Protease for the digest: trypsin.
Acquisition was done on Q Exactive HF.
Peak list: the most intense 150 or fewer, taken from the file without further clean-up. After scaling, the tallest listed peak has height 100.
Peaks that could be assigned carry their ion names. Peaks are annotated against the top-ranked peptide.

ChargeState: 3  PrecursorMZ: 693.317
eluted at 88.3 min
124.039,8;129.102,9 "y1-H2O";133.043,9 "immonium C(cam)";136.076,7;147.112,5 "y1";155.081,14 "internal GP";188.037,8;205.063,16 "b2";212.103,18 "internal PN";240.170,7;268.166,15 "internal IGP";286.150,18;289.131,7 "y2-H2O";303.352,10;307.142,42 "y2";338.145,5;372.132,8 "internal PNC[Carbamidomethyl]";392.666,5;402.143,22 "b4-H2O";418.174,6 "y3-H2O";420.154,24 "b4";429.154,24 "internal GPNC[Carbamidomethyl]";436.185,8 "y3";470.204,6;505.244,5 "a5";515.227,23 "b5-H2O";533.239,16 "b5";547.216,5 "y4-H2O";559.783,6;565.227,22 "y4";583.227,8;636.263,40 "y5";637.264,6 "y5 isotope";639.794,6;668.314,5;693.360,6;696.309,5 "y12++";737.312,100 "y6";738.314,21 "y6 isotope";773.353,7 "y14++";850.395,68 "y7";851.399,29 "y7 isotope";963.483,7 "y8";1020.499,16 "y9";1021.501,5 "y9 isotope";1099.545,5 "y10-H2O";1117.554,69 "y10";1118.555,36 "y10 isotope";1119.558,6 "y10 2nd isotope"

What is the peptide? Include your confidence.
- GM[Oxidation]NTIGPNC[Carbamidomethyl]PGIITAEEC[Carbamidomethyl]K - 99%

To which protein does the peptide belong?
Succinate--CoA ligase [ADP-forming] subunit alpha (sucD, B9L5I5, Nautilia profundicola), residues 116 to 134.

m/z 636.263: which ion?
The ion y5 accounts for m/z 636.263: the last 5 residues (AEECK), charge 1+.

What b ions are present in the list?
b2, b4 and b5.